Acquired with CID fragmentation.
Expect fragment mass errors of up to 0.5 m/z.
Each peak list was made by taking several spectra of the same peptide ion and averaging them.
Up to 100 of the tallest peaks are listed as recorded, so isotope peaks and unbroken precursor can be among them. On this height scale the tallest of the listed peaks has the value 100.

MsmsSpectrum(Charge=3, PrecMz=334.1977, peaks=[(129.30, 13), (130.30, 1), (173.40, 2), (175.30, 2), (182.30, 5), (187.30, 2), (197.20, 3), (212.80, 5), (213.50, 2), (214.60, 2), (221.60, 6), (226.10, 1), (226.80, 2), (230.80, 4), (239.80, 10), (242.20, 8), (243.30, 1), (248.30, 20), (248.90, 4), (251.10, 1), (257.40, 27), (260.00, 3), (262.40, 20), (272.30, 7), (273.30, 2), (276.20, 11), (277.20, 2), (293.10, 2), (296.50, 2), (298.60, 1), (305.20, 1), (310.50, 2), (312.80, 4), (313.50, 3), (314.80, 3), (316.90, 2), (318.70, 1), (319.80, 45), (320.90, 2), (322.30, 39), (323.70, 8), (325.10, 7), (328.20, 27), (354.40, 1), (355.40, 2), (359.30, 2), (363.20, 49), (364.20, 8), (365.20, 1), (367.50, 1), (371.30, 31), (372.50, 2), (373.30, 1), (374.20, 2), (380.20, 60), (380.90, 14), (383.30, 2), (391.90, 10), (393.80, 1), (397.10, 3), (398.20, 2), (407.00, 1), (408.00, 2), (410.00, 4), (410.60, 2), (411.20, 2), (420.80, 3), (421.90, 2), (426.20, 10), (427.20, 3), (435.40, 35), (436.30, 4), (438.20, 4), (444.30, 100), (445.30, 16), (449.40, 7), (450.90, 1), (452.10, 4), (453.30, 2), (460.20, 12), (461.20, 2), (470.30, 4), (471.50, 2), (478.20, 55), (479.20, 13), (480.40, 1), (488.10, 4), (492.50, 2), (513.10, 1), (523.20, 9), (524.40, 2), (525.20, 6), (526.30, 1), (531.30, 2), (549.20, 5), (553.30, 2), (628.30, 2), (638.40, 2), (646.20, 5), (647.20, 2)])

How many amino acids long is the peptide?
A total of 9 residues.

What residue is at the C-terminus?
Arginine, symbol R.

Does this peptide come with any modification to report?
No, none.

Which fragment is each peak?
y2 +TR (276.20), y3 +S (363.20), y4 +D (478.20), y4^2 (239.80), y5 +A (549.20), y6^2 +P (323.70), y7^2 +L (380.20), y8^2 +K (444.30), b2 +IK (242.20), b5^2 +LPA (262.40), b6^2 +D (319.80), y4-H2O (460.20), p-H2O^3 (328.20), y3 iso1 (364.20), y4 iso1 (479.20)

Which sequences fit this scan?
IKLPADSTR (confidence 0.99)

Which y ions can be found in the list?
y2, y3, y4, y5, y6, y7 and y8.

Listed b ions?
b2, b5 and b6.